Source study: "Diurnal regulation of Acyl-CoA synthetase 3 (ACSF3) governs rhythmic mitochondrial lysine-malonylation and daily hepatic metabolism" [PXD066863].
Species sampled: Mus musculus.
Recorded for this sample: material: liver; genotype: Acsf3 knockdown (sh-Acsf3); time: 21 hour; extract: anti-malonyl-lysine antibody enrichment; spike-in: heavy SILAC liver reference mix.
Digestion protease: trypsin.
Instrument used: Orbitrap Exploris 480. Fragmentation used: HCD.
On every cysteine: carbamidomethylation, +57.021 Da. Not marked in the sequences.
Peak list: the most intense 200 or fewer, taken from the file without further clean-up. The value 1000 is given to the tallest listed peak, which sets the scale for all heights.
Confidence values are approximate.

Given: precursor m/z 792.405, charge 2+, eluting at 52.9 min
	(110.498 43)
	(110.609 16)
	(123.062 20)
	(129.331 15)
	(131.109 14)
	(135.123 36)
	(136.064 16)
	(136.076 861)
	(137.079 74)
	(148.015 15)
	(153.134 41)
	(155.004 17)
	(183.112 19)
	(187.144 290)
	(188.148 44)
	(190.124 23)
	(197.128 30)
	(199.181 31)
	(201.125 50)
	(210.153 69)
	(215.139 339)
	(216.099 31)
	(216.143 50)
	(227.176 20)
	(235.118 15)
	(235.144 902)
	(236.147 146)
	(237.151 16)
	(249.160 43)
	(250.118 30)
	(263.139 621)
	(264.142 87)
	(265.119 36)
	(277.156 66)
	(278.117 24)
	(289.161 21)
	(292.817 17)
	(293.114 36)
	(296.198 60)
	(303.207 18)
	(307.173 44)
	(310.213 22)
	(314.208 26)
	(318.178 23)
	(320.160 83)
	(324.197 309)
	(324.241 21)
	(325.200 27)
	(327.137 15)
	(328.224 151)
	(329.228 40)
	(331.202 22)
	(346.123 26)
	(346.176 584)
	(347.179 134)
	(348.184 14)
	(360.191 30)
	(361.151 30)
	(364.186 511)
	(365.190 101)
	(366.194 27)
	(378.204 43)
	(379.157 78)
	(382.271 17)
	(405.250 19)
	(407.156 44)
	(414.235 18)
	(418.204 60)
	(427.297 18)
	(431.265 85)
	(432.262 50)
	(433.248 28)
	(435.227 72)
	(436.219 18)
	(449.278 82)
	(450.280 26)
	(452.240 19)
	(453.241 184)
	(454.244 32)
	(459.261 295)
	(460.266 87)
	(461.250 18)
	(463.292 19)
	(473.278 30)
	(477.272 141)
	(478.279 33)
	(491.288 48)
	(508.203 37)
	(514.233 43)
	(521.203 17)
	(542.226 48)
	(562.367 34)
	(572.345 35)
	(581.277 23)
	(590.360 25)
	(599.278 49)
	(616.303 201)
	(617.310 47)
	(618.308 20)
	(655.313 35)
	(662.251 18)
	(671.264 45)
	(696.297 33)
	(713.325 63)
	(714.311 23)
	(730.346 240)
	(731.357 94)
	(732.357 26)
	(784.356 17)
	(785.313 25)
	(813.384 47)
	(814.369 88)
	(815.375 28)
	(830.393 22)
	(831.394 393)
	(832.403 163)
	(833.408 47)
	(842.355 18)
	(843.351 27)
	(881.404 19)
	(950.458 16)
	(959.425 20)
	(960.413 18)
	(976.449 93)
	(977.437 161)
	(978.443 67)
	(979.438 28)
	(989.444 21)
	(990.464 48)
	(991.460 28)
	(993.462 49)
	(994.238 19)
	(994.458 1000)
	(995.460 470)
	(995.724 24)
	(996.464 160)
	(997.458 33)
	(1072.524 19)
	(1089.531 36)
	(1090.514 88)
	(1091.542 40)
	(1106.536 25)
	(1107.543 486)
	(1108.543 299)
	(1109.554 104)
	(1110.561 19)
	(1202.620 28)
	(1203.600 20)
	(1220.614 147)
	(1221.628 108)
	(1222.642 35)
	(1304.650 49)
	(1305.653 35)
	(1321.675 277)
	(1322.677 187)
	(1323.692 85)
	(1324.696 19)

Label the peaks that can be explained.
y1-H2O at 135.123, imm. Y at 136.076, imm. Y iso1 at 137.079, y1 at 153.134, internal-VT-H2O at 183.112, internal-TL-CO at 187.144, internal-TL-CO iso1 at 188.148, internal-TL-H2O at 197.128, internal-LI-CO at 199.181, internal-VT at 201.125, y2 at 210.153, internal-TL at 215.139, internal-TN at 216.099, internal-TL iso1 at 216.143, internal-LI at 227.176, a2 at 235.144, a2 iso1 at 236.147, a2 iso2 at 237.151, internal-IY-CO at 249.160, b2 at 263.139, b2 iso1 at 264.142, internal-YT at 265.119, internal-IY at 277.156, internal-YE at 293.114, internal-VTL-H2O at 296.198, y3-NH3 at 307.173, internal-TLI-H2O at 310.213, internal-VTL at 314.208, y3 at 324.197, y3 iso1 at 325.200, internal-TLI at 328.224, internal-TLI iso1 at 329.228, b3-H2O at 346.176, b3-H2O iso1 at 347.179, b3-H2O iso2 at 348.184, internal-IYT-H2O at 360.191, b3 at 364.186, b3 iso1 at 365.190, b3 iso2 at 366.194, internal-IYT at 378.204, internal-NYE at 407.156, y4-H2O at 435.227, y4-NH3 at 436.219, a4 at 449.278, a4 iso1 at 450.280, y4 at 453.241, y4 iso1 at 454.244, b4-H2O at 459.261, b4-H2O iso1 at 460.266, b4 at 477.272, b4 iso1 at 478.279, internal-TLIY at 491.288, internal-TNYE at 508.203, internal-NYEN at 521.203, internal-YTNY at 542.226, b5-H2O at 572.345, b5 at 590.360, y5-NH3 at 599.278, y5 at 616.303, y5 iso1 at 617.310, y5 iso2 at 618.308, y6-NH3 at 713.325, y6 at 730.346, y7-H2O at 813.384, y7-NH3 at 814.369, y7-NH3 iso1 at 815.375, y7 at 831.394, y7 iso1 at 832.403, y7 iso2 at 833.408, y8-H2O at 976.449, y8-NH3 at 977.437, y8-NH3 iso1 at 978.443, y8-NH3 iso2 at 979.438, y8 at 994.458, y8 iso1 at 995.460, y8 iso2 at 996.464, y9-H2O at 1089.531, y9-NH3 at 1090.514, y9 at 1107.543, y9 iso1 at 1108.543, y9 iso2 at 1109.554, y9 iso3 at 1110.561, y10-H2O at 1202.620, y10-NH3 at 1203.600, y10 at 1220.614, y11-NH3 at 1304.650, y11-NH3 iso1 at 1305.653, y11 at 1321.675, y11 iso1 at 1322.677, y11 iso2 at 1323.692, y11 iso3 at 1324.696

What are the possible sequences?
YVTLIYTNYENGK(+6.02), firm, 99%